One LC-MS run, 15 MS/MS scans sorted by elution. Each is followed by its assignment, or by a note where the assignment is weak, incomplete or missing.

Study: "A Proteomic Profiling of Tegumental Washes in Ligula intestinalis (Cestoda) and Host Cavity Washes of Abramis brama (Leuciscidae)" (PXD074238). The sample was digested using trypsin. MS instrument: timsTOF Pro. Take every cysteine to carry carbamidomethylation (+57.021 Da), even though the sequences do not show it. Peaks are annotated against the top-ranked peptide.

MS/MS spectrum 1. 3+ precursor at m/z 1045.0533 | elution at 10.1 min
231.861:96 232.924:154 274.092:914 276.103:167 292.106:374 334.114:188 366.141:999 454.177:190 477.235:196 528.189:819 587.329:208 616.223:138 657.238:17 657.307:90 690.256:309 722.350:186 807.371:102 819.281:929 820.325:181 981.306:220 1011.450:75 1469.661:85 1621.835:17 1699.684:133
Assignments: no assignments
Match: unidentified

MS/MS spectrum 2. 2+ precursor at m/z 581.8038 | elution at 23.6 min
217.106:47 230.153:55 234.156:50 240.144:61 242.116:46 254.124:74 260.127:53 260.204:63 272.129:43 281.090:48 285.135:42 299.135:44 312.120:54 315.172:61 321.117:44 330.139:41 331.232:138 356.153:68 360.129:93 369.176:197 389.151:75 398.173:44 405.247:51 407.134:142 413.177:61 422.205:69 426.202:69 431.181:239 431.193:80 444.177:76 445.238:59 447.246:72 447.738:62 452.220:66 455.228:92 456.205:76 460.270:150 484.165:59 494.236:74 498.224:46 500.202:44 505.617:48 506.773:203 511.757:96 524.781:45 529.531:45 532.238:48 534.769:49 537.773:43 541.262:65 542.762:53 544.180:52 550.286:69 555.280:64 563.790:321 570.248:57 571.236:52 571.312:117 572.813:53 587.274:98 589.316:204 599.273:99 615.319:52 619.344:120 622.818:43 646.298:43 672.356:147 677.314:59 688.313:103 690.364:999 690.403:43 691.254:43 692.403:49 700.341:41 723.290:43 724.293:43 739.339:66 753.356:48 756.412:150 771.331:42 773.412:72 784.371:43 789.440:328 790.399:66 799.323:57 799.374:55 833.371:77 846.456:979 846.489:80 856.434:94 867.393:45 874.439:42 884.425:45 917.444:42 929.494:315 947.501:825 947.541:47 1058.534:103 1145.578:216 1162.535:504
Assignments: 299.135 b3-H2O, 331.232 y3, 356.153 b4-H2O, 455.228 b5-H2O, 456.205 b5-NH3, 460.270 y4, 524.781 y10++, 571.312 y5-H2O, 589.316 y5, 672.356 y6-H2O, 690.364 y6, 789.440 y7, 846.456 y8, 929.494 y9-H2O, 947.501 y9
Match: NTTGVTEEALK, probability 99%

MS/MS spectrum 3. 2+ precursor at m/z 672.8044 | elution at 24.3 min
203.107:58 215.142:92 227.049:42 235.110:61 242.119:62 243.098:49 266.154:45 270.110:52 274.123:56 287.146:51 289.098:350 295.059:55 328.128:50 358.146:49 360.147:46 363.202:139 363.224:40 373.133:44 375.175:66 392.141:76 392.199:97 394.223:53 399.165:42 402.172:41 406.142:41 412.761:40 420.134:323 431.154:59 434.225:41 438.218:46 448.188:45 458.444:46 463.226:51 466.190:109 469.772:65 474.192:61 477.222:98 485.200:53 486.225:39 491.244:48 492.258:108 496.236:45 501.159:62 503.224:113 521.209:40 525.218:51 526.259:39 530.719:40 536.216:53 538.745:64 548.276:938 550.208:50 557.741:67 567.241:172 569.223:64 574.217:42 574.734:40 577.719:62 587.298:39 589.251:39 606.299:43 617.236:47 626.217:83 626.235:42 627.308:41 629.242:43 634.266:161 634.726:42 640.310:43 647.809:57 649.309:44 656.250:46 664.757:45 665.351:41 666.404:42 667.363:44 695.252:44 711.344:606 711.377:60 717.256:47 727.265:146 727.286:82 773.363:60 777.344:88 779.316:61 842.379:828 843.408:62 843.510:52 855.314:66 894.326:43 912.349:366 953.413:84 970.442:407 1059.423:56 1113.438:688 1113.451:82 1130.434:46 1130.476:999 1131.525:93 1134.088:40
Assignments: no assignments
Match: no reliable match

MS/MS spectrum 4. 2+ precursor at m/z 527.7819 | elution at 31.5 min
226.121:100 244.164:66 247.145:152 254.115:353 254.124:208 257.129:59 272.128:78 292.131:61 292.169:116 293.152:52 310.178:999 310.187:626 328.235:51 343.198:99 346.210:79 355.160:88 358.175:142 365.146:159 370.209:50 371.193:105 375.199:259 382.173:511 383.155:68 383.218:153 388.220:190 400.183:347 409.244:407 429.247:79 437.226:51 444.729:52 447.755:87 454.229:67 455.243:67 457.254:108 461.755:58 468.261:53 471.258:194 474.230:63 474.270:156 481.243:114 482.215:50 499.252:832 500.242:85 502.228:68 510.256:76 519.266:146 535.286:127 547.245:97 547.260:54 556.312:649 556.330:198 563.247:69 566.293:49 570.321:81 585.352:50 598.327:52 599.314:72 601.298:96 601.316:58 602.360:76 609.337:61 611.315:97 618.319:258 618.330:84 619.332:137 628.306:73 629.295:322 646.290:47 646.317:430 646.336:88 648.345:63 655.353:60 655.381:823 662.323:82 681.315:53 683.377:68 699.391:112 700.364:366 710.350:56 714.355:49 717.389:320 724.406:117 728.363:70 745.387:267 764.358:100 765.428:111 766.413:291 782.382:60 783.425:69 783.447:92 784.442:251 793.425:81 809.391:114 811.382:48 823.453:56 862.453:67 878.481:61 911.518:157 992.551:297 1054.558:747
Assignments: no assignments
Match: no peptide assigned

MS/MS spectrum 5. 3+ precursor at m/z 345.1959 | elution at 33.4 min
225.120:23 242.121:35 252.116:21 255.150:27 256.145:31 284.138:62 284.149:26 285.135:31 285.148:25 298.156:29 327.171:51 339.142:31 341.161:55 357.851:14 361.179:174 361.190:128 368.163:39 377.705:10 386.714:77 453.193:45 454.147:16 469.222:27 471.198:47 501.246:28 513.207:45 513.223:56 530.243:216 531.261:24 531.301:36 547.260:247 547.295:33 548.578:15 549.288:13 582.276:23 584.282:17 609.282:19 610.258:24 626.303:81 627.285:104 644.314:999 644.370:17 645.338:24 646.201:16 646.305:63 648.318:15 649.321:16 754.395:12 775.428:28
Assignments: no assignments
Match: no reliable match

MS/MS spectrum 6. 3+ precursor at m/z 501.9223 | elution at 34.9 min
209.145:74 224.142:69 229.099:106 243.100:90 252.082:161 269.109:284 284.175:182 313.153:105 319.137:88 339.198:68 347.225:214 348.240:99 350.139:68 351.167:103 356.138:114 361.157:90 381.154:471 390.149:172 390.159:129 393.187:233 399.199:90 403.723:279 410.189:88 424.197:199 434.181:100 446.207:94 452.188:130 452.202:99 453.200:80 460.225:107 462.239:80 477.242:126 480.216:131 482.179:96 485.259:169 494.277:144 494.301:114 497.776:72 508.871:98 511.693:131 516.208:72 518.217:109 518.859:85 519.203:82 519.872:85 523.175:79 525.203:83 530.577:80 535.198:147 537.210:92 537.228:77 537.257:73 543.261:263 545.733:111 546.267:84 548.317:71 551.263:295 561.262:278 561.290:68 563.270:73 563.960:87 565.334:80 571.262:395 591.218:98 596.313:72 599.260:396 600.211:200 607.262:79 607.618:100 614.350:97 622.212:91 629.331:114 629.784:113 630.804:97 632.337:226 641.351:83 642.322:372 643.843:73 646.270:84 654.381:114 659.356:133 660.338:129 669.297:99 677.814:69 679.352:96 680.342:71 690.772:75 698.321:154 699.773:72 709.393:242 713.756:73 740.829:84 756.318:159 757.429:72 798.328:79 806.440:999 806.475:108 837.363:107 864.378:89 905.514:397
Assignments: 313.153 PGSA internal, 347.225 y3, 381.154 DQH internal, 403.723 y8++, 452.188 ADQH internal, 494.301 y4, 548.317 y5-NH3, 565.334 y5, 571.262 a5, 599.260 b5, 629.784 b12++, 698.321 b6, 709.393 y7, 806.440 y8, 905.514 y9
Match: FADQHVPGSAFTVK, probability 80% / other, probability 20%

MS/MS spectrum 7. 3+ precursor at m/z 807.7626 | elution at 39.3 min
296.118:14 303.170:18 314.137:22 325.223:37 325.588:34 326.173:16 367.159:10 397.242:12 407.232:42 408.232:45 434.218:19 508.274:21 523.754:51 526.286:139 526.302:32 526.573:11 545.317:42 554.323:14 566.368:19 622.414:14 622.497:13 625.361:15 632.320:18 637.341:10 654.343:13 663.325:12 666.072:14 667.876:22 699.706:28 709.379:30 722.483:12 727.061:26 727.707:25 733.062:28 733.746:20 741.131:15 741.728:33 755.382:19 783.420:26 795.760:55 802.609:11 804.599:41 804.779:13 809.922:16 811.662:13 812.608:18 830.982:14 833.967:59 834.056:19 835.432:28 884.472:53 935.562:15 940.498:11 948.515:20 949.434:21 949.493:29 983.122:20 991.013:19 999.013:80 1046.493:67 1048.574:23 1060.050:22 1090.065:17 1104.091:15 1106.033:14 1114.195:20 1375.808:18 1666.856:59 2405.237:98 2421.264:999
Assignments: no assignments
Match: no reliable match

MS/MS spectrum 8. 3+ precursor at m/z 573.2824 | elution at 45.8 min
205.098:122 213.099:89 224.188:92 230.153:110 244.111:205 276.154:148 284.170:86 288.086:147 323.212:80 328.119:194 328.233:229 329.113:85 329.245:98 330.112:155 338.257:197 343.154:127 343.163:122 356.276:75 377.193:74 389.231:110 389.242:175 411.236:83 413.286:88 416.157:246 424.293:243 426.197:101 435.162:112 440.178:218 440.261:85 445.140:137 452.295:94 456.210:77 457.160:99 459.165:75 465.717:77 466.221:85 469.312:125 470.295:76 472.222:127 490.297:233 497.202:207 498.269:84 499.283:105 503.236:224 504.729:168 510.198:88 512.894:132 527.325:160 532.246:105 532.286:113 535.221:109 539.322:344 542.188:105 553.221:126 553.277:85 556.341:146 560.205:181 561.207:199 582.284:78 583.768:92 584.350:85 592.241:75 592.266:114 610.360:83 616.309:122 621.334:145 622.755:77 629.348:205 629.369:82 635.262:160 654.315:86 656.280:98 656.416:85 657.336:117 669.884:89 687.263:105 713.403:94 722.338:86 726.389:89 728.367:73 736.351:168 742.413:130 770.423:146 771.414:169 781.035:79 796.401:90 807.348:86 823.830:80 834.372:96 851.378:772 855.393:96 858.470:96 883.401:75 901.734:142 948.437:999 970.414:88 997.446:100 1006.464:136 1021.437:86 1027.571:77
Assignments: no assignments
Match: no peptide assigned

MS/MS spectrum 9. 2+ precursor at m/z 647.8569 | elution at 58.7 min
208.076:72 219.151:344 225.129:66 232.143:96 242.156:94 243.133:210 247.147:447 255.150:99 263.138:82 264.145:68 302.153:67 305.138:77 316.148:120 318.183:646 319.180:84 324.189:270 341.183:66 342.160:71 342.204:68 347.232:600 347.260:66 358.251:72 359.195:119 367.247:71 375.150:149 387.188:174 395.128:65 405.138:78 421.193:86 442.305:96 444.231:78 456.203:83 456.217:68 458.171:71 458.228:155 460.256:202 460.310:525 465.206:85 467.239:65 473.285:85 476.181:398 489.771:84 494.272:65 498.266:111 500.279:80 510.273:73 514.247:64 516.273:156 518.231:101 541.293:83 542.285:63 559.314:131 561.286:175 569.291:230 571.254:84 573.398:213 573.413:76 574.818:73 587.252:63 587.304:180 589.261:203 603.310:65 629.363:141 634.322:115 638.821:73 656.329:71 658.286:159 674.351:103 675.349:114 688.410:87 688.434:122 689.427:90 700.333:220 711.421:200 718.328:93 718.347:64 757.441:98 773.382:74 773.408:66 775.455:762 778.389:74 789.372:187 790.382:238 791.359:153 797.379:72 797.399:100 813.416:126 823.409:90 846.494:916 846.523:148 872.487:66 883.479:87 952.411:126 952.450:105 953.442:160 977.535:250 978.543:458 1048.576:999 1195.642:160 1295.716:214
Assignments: no assignments
Match: no peptide assigned

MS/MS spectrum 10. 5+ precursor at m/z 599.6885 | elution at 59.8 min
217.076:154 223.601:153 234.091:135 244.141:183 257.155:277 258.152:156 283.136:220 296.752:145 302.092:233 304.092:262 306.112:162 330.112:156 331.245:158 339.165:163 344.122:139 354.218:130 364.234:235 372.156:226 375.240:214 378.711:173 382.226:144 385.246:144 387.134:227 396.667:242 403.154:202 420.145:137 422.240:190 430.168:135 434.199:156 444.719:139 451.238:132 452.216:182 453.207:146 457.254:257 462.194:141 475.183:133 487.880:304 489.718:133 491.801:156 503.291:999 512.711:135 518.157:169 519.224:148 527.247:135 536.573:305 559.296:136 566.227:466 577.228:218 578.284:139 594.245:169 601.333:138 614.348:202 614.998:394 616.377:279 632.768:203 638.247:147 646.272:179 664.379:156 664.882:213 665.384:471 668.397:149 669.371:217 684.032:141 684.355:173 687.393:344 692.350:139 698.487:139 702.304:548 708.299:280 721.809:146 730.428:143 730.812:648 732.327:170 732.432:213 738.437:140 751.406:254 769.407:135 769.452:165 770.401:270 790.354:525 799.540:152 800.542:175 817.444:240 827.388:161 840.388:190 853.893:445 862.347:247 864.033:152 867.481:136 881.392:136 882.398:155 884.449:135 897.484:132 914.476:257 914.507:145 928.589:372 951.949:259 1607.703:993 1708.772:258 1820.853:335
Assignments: 223.601 b4++, 430.168 WNE internal, 503.291 y5, 512.711 b8++, 536.573 b13+++, 577.228 b9++, 616.377 y6, 702.304 b11++, 721.809 b12-H2O++, 730.428 y7, 730.812 b12++, 817.444 y8, 853.893 b14++, 897.484 y9-NH3, 914.507 y9, 951.949 b16-H2O++, 1607.703 b13
Match: HNHGFMWNEHLGFVLTCPSNLGTGLR, probability 90%

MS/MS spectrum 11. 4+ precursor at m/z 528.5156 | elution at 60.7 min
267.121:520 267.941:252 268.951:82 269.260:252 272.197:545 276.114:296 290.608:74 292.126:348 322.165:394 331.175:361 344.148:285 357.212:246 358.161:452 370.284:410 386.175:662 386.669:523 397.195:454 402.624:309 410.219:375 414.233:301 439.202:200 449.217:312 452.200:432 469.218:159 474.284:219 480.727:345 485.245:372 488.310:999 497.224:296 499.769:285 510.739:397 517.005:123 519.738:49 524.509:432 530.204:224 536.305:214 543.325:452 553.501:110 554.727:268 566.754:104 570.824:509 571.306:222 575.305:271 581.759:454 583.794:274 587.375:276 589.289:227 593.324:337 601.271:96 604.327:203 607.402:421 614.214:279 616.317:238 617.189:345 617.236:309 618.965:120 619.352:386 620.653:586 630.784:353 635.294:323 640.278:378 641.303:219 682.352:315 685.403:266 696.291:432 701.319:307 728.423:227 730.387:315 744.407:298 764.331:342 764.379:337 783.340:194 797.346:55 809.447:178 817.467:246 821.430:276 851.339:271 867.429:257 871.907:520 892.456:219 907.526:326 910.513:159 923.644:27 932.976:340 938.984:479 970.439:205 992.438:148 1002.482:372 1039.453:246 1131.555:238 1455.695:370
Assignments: no assignments
Match: unknown

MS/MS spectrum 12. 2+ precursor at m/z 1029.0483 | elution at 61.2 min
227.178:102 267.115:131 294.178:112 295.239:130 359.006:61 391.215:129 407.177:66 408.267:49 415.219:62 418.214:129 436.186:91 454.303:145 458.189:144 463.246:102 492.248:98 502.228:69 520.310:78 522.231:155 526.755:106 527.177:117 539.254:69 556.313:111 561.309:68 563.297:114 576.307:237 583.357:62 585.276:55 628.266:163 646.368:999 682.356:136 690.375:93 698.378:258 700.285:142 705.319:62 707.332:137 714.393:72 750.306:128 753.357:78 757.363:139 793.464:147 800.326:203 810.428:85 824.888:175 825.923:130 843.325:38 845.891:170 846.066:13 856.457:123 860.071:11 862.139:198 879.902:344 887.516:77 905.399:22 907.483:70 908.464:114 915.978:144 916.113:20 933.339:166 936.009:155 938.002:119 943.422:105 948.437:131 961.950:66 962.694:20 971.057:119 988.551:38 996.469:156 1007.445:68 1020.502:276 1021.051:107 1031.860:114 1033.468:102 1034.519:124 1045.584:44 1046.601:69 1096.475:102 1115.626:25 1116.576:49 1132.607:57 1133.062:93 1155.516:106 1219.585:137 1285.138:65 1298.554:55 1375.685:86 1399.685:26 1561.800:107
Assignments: 227.178 b2, 454.303 b4, 646.368 y5, 698.378 b6, 887.516 y7, 907.483 b8-H2O, 908.464 b8-NH3, 915.978 y16++, 988.551 y8, 1045.584 y9, 1132.607 y10
Match: LIINEDLNSGTQIPFINR, probability 90%

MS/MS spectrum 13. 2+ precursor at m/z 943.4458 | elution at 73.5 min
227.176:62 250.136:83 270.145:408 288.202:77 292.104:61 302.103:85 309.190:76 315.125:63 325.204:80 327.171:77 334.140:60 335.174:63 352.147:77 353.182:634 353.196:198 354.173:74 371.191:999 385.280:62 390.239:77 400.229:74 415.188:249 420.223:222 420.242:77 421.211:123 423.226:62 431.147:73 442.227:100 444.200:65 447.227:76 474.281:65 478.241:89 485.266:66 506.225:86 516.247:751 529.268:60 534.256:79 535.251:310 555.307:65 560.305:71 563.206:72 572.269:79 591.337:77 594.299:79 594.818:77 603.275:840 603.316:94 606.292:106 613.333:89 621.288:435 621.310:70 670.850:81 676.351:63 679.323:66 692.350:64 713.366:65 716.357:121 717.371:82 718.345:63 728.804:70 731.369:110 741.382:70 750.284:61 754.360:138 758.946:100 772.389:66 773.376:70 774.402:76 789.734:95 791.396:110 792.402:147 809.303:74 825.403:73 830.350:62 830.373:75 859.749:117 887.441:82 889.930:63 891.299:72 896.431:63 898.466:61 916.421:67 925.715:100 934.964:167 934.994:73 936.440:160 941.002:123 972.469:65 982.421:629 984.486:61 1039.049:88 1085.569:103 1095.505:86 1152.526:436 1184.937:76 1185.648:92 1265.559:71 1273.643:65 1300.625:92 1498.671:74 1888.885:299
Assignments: no assignments
Match: unknown

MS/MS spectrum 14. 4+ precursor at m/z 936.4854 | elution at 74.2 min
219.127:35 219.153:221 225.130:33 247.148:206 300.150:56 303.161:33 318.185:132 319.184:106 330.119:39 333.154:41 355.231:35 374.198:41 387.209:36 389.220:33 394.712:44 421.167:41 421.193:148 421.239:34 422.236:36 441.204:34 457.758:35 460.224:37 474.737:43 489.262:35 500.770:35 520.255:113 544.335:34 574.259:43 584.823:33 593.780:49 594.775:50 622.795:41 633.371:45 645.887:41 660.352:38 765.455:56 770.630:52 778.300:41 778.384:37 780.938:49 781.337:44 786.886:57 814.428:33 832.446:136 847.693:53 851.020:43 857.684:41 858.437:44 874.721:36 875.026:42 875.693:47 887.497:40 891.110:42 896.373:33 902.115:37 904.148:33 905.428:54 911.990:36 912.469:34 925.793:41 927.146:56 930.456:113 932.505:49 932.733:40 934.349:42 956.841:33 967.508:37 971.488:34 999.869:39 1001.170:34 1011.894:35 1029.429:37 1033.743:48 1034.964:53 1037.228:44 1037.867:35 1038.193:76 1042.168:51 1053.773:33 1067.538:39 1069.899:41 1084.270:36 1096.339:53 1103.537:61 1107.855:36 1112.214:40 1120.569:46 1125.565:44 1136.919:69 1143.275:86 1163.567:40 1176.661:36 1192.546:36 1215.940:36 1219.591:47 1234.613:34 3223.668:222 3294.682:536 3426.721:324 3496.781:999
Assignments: no assignments
Match: no peptide assigned

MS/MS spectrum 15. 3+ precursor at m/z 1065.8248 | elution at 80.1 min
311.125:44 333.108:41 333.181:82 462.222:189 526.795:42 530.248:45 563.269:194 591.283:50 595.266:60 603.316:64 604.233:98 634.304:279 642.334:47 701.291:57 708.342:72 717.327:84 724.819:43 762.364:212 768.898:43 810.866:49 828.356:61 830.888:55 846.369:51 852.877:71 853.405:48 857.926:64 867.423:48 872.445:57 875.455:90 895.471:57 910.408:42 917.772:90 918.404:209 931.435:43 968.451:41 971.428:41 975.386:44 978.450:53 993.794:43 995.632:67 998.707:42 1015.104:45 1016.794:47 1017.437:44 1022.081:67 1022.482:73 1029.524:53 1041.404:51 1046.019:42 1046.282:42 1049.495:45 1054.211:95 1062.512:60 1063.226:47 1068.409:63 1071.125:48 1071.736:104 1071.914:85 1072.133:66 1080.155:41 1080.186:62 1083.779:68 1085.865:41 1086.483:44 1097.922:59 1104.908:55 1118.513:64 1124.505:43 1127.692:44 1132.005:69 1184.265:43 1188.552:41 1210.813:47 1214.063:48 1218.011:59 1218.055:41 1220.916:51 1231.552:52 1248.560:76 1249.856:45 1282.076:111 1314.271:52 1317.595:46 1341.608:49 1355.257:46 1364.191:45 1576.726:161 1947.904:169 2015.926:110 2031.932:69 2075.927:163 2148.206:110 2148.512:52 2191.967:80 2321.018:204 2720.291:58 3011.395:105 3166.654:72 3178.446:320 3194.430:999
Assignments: 333.181 y3, 462.222 y4, 563.269 y5, 604.233 b5, 634.304 y6, 717.327 b6, 762.364 y7, 828.356 b7-H2O, 846.369 b7, 853.405 b14++, 875.455 y8, 1231.552 y11-NH3, 1248.560 y11, 1317.595 b11-H2O, 1576.726 b13, 1947.904 b16, 2191.967 b18, 2321.018 b19, 2720.291 y23
Match: AM[+15.9949]EQQLEEMKTQLEELEDELQATEDAK, probability 99%